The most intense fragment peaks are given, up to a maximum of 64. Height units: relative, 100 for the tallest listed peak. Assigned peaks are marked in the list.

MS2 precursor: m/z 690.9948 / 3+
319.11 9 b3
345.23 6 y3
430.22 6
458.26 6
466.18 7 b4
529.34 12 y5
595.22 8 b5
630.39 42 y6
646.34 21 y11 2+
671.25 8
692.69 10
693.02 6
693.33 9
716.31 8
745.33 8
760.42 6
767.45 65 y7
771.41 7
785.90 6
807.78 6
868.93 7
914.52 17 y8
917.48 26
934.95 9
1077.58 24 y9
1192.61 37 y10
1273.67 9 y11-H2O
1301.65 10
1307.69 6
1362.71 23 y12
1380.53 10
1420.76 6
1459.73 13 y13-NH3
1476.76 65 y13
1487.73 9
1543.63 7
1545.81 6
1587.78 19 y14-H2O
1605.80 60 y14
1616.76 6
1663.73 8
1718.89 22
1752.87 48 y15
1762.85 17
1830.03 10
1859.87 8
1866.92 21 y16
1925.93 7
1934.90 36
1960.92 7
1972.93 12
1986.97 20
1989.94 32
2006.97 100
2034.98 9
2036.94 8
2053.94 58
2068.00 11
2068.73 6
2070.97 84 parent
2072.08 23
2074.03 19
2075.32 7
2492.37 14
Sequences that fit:
* M(+15.99)GNFENAVDYFHTALGLR 99%
Elemental formula: C92H135N25O28S
Precursor mass error: -0.2 ppm
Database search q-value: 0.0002
Protein: Cell division cycle protein 16 homolog (Cdc16, Q8R349)
Location: 492-509
Order not shown by the fragments: M1-G2, A14-L15, G16-R18

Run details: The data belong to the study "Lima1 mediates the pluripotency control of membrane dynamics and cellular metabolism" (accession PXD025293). This sample is of Mus musculus origin. Conditions of this sample: treatment: proximity-dependent biotinylation of Lima1 interactors; extract: anti-biotin antibody enrichment of biotinylated peptides. Proteins were proteolysed with trypsin. Analysis was carried out on timsTOF Pro. Processing: isotope clusters collapsed and converted to charge 1; other peaks left as measured.